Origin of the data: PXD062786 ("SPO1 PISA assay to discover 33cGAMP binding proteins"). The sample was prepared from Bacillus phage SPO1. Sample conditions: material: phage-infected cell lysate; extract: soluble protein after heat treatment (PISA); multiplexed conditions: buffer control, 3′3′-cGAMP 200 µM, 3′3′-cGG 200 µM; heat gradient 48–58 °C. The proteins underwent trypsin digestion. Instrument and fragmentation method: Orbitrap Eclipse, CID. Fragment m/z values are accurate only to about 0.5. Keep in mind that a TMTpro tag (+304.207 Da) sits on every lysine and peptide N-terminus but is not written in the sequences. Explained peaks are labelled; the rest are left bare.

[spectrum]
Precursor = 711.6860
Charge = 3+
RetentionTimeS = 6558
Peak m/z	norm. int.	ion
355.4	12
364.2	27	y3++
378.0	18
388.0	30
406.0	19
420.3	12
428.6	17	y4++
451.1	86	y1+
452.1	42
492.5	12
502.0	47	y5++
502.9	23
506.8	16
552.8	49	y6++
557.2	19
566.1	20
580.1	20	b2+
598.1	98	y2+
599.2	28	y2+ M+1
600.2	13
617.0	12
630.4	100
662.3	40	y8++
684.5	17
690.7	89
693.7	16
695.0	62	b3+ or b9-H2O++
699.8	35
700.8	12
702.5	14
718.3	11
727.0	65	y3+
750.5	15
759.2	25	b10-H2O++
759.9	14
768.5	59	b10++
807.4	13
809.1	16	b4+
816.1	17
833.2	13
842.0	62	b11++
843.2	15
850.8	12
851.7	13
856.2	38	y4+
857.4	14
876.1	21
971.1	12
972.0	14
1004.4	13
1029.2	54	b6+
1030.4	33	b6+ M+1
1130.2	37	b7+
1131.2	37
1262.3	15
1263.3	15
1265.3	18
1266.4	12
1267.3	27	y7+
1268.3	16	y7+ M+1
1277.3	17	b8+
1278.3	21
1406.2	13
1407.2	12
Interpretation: FQDNGYTFEEM(ox)K
P(correct): 99%
Monoisotopic mass: 2132.0382 Da; Mass error: -0.9 ppm; Bonds covered: 9 of 11; Observed mass: 2132.036 Da